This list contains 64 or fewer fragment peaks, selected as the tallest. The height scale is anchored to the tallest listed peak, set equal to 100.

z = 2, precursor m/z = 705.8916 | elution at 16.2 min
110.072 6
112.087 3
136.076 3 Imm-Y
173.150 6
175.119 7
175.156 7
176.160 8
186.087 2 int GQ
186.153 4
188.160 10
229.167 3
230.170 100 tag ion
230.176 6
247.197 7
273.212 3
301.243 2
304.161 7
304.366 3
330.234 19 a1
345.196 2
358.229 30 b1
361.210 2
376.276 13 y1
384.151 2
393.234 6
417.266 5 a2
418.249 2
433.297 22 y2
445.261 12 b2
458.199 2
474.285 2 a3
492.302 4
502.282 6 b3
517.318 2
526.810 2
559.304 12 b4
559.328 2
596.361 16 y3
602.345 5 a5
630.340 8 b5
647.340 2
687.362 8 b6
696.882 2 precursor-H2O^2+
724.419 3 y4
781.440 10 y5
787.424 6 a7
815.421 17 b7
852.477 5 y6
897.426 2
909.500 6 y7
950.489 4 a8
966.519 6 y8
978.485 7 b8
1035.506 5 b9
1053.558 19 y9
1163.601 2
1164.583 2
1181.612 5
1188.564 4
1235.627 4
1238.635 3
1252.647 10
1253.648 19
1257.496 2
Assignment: [TMT6plex]-QSGGAGQYGK[TMT6plex]
Confidence: high
Other candidates: n/a
Monoisotopic mass: 1409.7669 Da
Mass error: +1.3 ppm
Share of listed intensity explained: 68%
Backbone bonds with an ion: 9 of 9
From protein: Elongation factor G, mitochondrial (GFM1, Q96RP9)
Stretches of unproven order: none

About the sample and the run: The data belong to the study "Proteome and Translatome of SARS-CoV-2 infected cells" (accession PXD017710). Sample from Homo sapiens. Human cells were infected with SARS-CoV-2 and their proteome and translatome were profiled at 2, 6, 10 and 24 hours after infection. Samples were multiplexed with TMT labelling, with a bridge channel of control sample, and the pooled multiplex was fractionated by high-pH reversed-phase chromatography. Sample details: run type: fraction series; material: cells; fraction: 3. Proteolysis: trypsin. The peptide ions were fragmented by HCD; the mass spectrometer was Q Exactive HF.